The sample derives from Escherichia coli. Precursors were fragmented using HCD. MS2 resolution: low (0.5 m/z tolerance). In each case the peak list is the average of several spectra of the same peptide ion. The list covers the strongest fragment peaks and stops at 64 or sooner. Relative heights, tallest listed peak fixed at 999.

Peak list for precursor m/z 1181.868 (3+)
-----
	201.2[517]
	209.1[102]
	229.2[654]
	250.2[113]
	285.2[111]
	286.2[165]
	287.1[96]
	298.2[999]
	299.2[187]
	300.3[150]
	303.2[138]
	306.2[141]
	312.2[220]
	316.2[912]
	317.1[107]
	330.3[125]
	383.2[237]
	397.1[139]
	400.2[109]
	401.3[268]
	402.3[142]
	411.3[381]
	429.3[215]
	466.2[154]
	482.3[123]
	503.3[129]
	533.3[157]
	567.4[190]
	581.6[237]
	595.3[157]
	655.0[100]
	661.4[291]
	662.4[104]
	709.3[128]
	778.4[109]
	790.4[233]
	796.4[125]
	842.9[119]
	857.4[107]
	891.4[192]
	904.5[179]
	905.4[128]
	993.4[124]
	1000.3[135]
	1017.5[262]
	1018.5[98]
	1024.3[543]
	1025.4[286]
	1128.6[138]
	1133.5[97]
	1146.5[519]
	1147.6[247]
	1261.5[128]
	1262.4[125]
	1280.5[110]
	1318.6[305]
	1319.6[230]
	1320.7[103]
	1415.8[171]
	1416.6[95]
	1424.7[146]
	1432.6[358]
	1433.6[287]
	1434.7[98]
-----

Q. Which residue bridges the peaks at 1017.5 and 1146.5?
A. The match is glutamate (E): gap 129.0, residue mass 129.0.

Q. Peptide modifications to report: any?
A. Yes (carbamidomethylation on C9).

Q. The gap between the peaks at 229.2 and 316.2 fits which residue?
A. The gap equals 87.0 and corresponds to serine (S), which has a residue mass of 87.0.

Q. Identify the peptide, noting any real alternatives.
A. VESLVPAHC(+57.02)EGGSIDHFFENGDELNEQMVQR
Reliability: high

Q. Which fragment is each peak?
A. 303.2 -> y2, 533.3 -> y4, 661.4 -> y5, 790.4 -> y6, 904.5 -> y7, 1017.5 -> y8, 1146.5 -> y9, 1261.5 -> y10, 1318.6 -> y11, 1432.6 -> y12, 1424.7 -> y24++, 229.2 -> b2, 316.2 -> b3, 429.3 -> b4, 993.4 -> b9, 285.2 -> y2-H2O, 286.2 -> y2-NH3, 1128.6 -> y9-H2O, 298.2 -> b3-H2O, 411.3 -> b4-H2O, 201.2 -> a2, 401.3 -> a4, 905.4 -> y7 13C, 1018.5 -> y8 13C, 1147.6 -> y9 13C, 1262.4 -> y10 13C, 1319.6 -> y11 13C, 1433.6 -> y12 13C